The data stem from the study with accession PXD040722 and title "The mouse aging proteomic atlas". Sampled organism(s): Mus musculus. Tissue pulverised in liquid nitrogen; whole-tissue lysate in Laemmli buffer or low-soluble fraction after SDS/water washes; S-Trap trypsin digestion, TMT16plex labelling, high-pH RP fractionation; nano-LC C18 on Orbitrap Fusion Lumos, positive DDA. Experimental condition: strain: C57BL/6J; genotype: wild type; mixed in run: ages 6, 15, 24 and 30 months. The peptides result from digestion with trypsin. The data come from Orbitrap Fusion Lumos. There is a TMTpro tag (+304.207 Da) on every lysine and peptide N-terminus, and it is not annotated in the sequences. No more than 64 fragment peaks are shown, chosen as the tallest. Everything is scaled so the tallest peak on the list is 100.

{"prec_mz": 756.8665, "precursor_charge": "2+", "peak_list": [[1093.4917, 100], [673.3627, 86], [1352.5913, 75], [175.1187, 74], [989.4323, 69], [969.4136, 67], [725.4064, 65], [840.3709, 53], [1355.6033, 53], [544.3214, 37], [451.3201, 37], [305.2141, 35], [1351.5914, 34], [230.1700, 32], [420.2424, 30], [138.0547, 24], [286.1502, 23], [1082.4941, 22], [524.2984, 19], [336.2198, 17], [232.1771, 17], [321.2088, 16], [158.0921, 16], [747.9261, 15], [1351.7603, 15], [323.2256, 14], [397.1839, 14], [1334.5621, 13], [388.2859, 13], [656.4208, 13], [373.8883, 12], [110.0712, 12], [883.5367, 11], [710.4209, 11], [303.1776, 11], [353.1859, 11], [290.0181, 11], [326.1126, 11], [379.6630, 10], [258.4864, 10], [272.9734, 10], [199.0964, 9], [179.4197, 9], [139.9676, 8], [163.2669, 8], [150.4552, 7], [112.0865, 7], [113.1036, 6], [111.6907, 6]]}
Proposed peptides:
#1 DSW[Dioxidation]DEIQQR (85%)
Mods: dioxidation on W3
Monoisotopic mass: 1511.7177 Da
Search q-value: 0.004
From protein: Brefeldin A-inhibited guanine nucleotide-exchange protein 2 (Arfgef2, A2A5R2)
Location: 1684-1692
Observed mass: 1511.718 Da
Fragment assignments: 175.1187 y1, 303.1776 y2, 544.3214 y4, 673.3627 y5, 1093.4917 y8, 420.2424 b1, 840.3709 b4, 969.4136 b5, 1082.4941 b6, 158.0921 y1-NH3, 286.1502 y2-NH3, 989.4323 y7-NH3, 112.0865 immonium R-NH3, 305.2141 tag ion